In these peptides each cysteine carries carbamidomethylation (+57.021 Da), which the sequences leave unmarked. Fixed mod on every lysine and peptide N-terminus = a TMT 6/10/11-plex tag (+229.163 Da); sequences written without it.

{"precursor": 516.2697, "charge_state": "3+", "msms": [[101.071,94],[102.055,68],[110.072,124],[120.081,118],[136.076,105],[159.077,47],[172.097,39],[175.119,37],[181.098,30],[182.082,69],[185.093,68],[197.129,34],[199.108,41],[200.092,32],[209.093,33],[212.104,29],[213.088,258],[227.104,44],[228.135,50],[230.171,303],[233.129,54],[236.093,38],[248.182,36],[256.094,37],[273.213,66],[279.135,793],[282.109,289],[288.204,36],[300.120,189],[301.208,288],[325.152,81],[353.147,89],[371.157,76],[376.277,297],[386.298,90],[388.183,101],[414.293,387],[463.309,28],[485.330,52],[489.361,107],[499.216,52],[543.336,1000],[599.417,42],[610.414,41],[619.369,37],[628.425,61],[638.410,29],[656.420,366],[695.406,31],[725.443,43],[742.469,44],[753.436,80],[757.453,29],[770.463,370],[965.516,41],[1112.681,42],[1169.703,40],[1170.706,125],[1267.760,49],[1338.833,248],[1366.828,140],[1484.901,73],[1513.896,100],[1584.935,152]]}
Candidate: AIEINPDSAQPY, probability 99%
Molecular formula: C66[13C]4H108N15[15N]O23; Monoisotopic mass: 1545.7878 Da; Precursor mass error: -0.3 ppm; Cleavages seen: 7 of 11; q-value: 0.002; Measured neutral mass: 1545.787 Da; Termini: one end was not made by the enzyme; Order not shown by the fragments: P6-Q10
Fragment assignments:
101.071,imm(Q)
102.055,imm(E)
136.076,imm(Y)
159.077,SA internal
182.082,y1
185.093,PD-CO internal
212.104,NP internal
213.088,PD internal
228.135,IN internal
230.171,intact tag
273.213,a1
279.135,y2
282.109,PDS-H2O internal
300.120,PDS internal
301.208,b1
371.157,PDSA internal
386.298,a2
414.293,b2
499.216,PDSAQ internal
543.336,b3
628.425,a4
638.410,b4-H2O
656.420,b4
742.469,a5
753.436,b5-NH3
770.463,b5
965.516,b7-NH3

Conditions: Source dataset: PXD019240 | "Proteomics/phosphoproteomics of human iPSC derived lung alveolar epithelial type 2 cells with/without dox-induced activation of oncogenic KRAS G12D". The biological source of the sample is Homo sapiens. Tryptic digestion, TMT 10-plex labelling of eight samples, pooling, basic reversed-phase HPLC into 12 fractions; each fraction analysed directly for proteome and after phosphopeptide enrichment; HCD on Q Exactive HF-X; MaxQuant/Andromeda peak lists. Conditions of this sample: strain: iPSC line with NKX2-1 GFP and SFTPC tdTomato reporters; material: iPSC-derived alveolar epithelial type 2 cells; genotype: doxycycline-inducible KRAS G12D in AAVS1; extract: whole proteome; tmt mix: doxycycline vs vehicle. Digestion: trypsin. Which instrument? Q Exactive HF-X. The peak lists were processed by MaxQuant, which moves fragments of known charge to their 1+ m/z.